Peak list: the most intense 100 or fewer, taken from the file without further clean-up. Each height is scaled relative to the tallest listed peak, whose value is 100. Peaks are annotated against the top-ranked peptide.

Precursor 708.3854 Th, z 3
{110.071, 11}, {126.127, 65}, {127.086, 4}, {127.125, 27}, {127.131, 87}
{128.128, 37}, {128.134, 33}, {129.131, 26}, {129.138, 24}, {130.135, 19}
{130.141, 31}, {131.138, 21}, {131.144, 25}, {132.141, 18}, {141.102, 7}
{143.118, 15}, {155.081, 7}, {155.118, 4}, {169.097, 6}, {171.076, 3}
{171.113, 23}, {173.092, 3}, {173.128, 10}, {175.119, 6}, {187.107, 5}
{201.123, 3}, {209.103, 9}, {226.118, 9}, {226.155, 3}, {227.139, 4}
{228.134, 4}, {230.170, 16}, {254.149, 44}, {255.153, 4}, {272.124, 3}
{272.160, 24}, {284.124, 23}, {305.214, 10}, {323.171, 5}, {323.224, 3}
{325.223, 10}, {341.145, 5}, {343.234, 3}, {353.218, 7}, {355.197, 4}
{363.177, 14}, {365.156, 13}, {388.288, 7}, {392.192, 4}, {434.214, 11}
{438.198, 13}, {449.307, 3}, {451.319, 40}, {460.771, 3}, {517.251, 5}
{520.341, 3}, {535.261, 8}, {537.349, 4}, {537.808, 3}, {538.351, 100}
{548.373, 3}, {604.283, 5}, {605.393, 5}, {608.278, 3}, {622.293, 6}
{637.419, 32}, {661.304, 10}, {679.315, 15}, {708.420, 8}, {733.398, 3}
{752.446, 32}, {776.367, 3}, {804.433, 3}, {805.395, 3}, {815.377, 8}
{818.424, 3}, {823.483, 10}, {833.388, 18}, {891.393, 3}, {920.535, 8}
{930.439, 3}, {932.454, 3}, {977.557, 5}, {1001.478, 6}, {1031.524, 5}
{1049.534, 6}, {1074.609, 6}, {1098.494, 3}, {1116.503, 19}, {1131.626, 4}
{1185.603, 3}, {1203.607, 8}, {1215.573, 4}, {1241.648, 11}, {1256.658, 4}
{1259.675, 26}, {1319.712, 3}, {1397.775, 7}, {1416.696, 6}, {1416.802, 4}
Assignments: 110.071 (H immonium); 126.127 (tag reporter); 127.086 (int GP-CO); 127.125 (tag reporter); 127.131 (tag reporter); 128.128 (tag reporter); 128.134 (tag reporter); 129.131 (tag reporter); 129.138 (tag reporter); 130.135 (tag reporter); 130.141 (tag reporter); 131.138 (tag reporter); 131.144 (tag reporter); 132.141 (tag reporter); 141.102 (int PA-CO); 143.118 (a(2)); 155.081 (int GP); 169.097 (int PA); 171.113 (b(2)); 173.092 (int AT); 173.128 (int TV-CO); 187.107 (int VS); 201.123 (int TV); 209.103 (int HA); 226.118 (int PQ); 254.149 (b(3)-H2O); 255.153 (b(3)-H2O iso1); 272.160 (b(3)); 284.124 (int PAD); 305.214 (cleaved tag); 323.171 (int PGPA); 341.145 (int GPAD); 353.218 (b(4)-H2O); 363.177 (int PQH); 434.214 (int PQHA); 438.198 (int PGPAD); 451.319 (y(1)); 460.771 (y(6)++); 520.341 (y(2)-H2O); 535.261 (int PQHAT); 537.808 (y(8)++); 538.351 (y(2)); 622.293 (int PQHATS); 637.419 (y(3)); 733.398 (b(7)); 752.446 (y(4)); 804.433 (b(8)); 823.483 (y(5)); 920.535 (y(6)); 977.557 (y(7)); 1031.524 (b(11)-H2O); 1049.534 (b(11)); 1074.609 (y(8)); 1131.626 (y(9)); 1185.603 (b(13)-H2O); 1203.607 (b(13)); 1319.712 (y(11))
Ranked matches: {"VATVPQHATSGPGPADVSK[TMTpro]": "99%"}
Chemical formula: C86[13C]7H152N24[15N]2O30 | Mass error: +0.0 ppm | Matched intensity: 78% | Bonds covered: 13 of 18 | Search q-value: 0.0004 | Protein: Filamin-A (Flna, Q8BTM8) | Protein positions: 2541-2559 | Measured neutral mass: 2122.134 Da

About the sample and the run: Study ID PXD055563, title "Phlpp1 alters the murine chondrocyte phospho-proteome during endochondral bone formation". The specimen is from Mus musculus. The proteins had been digested by trypsin. MS/MS acquired on Orbitrap Fusion Lumos.